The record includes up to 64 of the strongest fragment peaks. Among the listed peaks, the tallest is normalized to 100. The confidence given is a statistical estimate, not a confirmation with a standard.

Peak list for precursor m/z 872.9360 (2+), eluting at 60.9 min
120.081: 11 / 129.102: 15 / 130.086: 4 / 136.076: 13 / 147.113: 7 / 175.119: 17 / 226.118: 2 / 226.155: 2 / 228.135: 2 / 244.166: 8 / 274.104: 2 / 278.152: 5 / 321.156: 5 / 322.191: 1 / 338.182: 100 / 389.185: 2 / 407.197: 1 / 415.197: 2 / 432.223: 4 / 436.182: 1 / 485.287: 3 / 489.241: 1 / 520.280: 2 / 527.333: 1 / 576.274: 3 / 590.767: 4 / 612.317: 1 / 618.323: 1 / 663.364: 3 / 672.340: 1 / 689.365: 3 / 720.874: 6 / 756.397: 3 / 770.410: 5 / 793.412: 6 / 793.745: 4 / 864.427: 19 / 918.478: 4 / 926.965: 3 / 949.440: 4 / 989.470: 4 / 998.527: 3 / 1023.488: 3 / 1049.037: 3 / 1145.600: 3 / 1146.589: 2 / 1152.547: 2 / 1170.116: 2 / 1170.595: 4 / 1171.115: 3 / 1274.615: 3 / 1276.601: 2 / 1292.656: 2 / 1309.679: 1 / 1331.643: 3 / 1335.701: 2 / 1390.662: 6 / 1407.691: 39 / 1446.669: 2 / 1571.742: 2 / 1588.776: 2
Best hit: RAIQTGEELFFDYR (prob. 99%)
Monoisotopic mass: 1743.8580 Da | Share of listed intensity explained: 62% | Bond coverage: 8 of 13
Peak annotations: 120.081 Imm-F, 136.076 Imm-Y, 175.119 y1, 321.156 y2-NH3, 338.182 y2, 436.182 y3-NH3, 756.397 b7, 864.427 p-NH3++, 989.470 y7, 998.527 b9, 1145.600 b10, 1276.601 y10, 1292.656 b11, 1390.662 b12-NH3, 1407.691 b12, 1571.742 y13-NH3, 1588.776 y13

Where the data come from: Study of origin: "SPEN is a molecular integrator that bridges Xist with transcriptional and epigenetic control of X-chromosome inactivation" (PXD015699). The sample was taken from Mus musculus. Conditions of this sample: material: nuclear extract; extract: GFP-trap immunoprecipitate. The protein sample was treated with trypsin for digestion. Data were collected with HCD fragmentation on Q Exactive HF-X.